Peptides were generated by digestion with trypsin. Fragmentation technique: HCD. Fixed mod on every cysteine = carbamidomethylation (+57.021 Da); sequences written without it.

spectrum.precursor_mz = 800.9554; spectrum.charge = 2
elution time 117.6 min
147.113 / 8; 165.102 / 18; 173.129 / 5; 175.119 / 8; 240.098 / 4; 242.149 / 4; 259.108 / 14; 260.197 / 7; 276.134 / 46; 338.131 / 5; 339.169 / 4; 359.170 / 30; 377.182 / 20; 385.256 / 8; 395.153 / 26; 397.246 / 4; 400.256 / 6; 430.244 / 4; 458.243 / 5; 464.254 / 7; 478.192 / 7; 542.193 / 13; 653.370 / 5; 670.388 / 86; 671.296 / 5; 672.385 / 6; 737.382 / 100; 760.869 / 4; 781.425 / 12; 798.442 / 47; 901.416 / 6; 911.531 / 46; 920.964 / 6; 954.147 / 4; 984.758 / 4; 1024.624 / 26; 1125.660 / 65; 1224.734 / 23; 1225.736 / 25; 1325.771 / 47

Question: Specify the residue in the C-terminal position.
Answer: Arginine, written R.

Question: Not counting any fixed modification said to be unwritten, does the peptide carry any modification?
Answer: No modification to report.

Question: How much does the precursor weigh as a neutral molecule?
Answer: The value is 1599.896 Da, the product of (m/z − 1.00728) and 2.

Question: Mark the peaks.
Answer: 175.12 = y1+ +R; 385.26 = y3+ +PL; 670.39 = y6+ +PTS; 798.44 = y7+ +Q; 911.53 = y8+ +L; 1024.62 = y9+ +L; 1125.66 = y10+ +T; 1224.73 = y11+ +V; 1325.77 = y12+ +T; 276.13 = b2+ +FQ; 377.18 = b3+ +T; 781.43 = y7-NH3+; 259.11 = b2-NH3+; 359.17 = b3-H2O+; 458.24 = b4-H2O+; 242.15 = int. LQ; 1225.74 = y11+ M+1

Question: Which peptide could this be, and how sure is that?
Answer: FQTVTLLQPTSPLR [very high, 99%]